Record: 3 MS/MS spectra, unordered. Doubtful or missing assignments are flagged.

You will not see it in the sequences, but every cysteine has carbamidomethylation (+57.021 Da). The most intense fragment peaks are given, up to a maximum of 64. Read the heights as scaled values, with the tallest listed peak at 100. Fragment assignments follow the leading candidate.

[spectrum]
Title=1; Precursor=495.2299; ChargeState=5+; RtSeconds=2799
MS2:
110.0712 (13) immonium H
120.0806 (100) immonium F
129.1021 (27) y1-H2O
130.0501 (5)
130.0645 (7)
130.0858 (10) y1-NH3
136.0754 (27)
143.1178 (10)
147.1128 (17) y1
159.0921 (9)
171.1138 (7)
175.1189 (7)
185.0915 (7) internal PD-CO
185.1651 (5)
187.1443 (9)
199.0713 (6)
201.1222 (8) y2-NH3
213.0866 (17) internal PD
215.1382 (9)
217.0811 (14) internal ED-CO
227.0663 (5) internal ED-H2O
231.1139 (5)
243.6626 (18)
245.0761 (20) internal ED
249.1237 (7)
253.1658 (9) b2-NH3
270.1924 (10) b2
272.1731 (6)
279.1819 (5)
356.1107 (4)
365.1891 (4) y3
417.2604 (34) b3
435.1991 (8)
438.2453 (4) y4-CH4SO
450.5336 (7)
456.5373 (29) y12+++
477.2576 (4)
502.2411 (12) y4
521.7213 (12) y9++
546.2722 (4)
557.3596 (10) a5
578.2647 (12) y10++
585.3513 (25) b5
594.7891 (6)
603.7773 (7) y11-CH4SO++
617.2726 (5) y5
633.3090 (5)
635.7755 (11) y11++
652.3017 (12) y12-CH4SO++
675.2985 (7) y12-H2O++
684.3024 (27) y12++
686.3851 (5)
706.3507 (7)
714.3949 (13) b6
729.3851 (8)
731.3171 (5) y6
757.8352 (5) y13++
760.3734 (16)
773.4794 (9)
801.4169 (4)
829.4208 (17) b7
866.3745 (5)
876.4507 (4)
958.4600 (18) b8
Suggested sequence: LRFPAEDEFPDLSSHNN(deam)HM(ox)AK [0.80] / LRFPAEDEFPDLSSHN(deam)NHM(ox)AK [0.10] / LRFPAEDEFPDLSSHNN(deam)H(ox)MAK [0.10]
Same sequence; the site is what is uncertain.

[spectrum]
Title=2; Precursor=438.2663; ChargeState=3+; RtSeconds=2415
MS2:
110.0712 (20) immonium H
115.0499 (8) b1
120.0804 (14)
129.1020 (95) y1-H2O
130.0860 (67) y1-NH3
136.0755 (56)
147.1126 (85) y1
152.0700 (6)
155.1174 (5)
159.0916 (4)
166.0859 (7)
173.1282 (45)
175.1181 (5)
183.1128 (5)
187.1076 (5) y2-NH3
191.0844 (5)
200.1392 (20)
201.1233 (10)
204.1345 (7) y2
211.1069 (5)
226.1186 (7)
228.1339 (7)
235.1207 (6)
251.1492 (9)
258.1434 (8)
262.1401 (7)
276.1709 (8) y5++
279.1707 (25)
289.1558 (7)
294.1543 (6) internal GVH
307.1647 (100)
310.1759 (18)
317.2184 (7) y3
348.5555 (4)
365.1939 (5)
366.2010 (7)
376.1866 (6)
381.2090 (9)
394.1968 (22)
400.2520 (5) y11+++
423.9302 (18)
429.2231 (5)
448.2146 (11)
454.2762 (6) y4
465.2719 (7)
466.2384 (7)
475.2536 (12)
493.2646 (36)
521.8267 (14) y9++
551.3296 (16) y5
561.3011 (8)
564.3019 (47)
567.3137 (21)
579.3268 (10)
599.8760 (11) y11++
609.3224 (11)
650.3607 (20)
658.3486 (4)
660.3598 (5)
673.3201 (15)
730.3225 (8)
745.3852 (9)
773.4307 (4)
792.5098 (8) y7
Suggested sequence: (carb)-AGVHIKLPHLGK [0.80]

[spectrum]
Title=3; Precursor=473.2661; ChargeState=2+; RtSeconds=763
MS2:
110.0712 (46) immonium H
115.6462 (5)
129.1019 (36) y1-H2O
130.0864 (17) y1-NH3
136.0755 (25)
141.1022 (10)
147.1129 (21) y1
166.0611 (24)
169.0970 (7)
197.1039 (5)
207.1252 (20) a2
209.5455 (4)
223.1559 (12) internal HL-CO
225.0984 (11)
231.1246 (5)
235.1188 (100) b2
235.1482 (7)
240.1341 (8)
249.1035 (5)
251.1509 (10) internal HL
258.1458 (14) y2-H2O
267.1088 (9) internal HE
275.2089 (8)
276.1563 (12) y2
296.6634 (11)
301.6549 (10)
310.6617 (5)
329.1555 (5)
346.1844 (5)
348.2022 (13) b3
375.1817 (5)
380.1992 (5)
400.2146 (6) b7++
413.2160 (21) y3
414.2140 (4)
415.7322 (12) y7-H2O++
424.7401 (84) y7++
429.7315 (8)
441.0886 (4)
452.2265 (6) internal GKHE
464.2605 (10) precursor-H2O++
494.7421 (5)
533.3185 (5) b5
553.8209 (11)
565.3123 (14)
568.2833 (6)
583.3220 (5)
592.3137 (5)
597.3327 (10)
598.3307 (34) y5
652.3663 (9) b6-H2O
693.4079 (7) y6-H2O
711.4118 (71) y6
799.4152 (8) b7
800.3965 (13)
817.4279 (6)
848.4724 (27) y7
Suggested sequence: PHLGKHEK [0.99]
Theoretical neutral mass: 944.5192 Da
Bond coverage: 6 of 7
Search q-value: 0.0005

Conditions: Species in the dataset: Homo sapiens and Mus musculus. Enzyme used for proteolysis: trypsin. Fragmentation was done with HCD.